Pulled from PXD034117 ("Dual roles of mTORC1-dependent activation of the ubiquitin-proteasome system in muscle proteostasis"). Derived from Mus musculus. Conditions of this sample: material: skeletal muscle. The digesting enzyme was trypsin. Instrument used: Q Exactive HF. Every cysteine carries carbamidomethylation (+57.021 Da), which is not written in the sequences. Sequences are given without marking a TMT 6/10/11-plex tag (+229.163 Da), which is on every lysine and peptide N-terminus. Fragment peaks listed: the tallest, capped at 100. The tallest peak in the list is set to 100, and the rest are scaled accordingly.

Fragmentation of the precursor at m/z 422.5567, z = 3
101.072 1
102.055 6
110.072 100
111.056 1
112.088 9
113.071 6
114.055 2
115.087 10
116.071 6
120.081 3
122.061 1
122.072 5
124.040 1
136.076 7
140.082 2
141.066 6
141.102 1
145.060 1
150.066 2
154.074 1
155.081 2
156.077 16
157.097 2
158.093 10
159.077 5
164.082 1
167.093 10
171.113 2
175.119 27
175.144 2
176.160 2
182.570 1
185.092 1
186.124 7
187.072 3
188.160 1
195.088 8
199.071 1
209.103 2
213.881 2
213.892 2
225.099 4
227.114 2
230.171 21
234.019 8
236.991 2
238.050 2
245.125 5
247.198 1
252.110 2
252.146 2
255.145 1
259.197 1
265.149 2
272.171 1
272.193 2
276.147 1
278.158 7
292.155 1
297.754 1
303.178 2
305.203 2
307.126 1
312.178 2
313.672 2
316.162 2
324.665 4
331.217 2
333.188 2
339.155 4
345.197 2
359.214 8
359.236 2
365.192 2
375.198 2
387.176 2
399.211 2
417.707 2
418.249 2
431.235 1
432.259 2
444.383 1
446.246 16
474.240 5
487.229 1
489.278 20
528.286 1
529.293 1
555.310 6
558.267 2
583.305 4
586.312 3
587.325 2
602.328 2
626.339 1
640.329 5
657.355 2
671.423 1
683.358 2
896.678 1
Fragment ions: 102.06 immonium E, 110.07 immonium H, 112.09 immonium R-NH3, 141.07 AS-H2O internal, 157.10 GV internal, 158.09 y1-NH3, 159.08 AS internal, 167.09 HG-CO internal, 171.11 VA internal, 175.12 y1, 195.09 HG internal, 225.10 SH internal, 230.17 intact tag, 245.13 y2-NH3, 252.11 GHG internal, 292.16 b3++, 313.67 y6++, 316.16 y3-NH3, 331.22 a1, 333.19 y3, 359.21 b1, 365.19 HGVA internal, 417.71 b6++, 418.25 a2, 432.26 y4, 446.25 b2, 489.28 y5, 555.31 a3, 583.31 b3, 626.34 y6, 640.33 b4, 683.36 y7
Top candidate: ESHGHGVASR
How sure: 99%
Lower-ranked matches: -
PTMs: only the fixed ones
Molecular formula: C49[13C]4H85N18[15N]O17
Precursor error: +0.6 ppm
Matched intensity: 63%
Organism: Mus musculus